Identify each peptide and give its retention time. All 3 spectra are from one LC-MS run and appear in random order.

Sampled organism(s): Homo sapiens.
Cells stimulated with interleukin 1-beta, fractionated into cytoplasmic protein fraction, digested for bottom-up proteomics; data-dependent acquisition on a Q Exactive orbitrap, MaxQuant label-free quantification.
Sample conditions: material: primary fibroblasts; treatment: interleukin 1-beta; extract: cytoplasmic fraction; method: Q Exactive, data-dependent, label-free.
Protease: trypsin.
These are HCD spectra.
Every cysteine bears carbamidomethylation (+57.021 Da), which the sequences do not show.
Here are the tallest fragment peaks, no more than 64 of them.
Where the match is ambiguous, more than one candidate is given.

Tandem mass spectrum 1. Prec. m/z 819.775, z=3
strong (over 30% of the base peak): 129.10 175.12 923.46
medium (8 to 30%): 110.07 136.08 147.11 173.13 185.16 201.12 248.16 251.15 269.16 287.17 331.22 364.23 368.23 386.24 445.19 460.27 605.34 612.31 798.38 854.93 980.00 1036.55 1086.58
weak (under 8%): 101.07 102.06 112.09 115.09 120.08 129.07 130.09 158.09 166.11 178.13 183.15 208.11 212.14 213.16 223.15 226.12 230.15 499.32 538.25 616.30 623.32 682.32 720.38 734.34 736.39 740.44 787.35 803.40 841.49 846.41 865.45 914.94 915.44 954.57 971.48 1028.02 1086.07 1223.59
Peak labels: y1 (175.12), y2 (331.22), y2(2+) (166.11), y3 (460.27), y6 (865.45), y9 (1223.59), y9(2+) (612.31), y11(2+) (734.34), y12(2+) (798.38), y13(2+) (854.93), y14(2+) (923.46), y15(2+) (980.00), y16(2+) (1036.55), y17(2+) (1086.07), b3 (287.17), b4 (386.24), b5 (499.32), y1-17 (158.09), y13-17(2+) (846.41), y14-17(2+) (914.94), y15-17(2+) (971.48), y16-17(2+) (1028.02), b3-18 (269.16), b4-18 (368.23), int(VI-28) (185.16), int(TK-18) (212.14), int(VI) (213.16), int(LH-28) (223.15), int(TK) (230.15), int(LH) (251.15), int(ILH) (364.23), immonium Q (101.07), immonium E (102.06), immonium H (110.07), immonium R-17 (112.09), immonium Y (136.08), y14-17(2+) iso1 (915.44)
Suggested sequence: GTKVILHLKEDQTEYLEERR (0.99)
Eluted at 42.1 min

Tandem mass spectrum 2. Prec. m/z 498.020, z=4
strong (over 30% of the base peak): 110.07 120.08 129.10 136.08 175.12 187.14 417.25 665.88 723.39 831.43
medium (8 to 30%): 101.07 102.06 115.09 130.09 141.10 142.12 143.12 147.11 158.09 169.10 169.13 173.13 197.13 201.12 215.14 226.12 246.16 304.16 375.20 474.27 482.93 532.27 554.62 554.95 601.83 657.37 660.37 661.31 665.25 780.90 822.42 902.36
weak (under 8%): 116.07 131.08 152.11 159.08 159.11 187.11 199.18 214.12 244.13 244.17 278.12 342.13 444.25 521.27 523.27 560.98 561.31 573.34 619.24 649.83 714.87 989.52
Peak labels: y1 (175.12), y2 (304.16), y3 (417.25), y4 (532.27), y8 (989.52), y10(2+) (601.83), y11(2+) (665.88), y11(3+) (444.25), y12(2+) (723.39), y13(2+) (780.90), y14(2+) (831.43), y14(3+) (554.62), b2 (215.14), y1-17 (158.09), y12-17(2+) (714.87), y14-18(2+) (822.42), b2-18 (197.13), a2 (187.14), int(LS-28) (173.13), int(LS) (201.12), int(DK) (244.13), immonium E (102.06), y14(3+) iso1 (554.95)
Suggested sequence: ITITN[Deamidated]DKGRLSKEDIER (0.99)
Eluted at 23.9 min

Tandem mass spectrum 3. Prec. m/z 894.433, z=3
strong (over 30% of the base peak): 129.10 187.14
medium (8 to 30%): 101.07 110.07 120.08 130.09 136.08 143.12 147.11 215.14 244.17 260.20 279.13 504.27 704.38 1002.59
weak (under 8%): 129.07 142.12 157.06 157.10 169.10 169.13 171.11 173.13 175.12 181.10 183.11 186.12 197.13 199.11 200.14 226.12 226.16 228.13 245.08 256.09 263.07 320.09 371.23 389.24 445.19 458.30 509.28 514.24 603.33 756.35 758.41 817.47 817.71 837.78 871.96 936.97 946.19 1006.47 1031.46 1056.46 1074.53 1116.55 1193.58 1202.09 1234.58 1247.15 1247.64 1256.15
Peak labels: y1 (147.11), y2 (260.20), y3 (389.24), y4 (504.27), y5 (603.33), y6 (704.38), y7 (817.47), y9 (1002.59), y13(2+) (758.41), y16(2+) (936.97), b2 (215.14), y1-18 (129.10), y1-17 (130.09), y3-18 (371.23), b2-18 (197.13), a2 (187.14), a3 (244.17), int(IG-28) (143.12), int(IG) (171.11), int(GK) (186.12), int(DE) (245.08), int(DM[Oxidation]) (263.07), int(GDM[Oxidation]) (320.09), int(TVDE) (445.19), int(NQDR) (514.24), immonium Q (101.07), immonium F (120.08)
Suggested sequence: TIGDM[Oxidation]FQNQDRNQDGKITVDELK (0.99)
Eluted at 77.2 min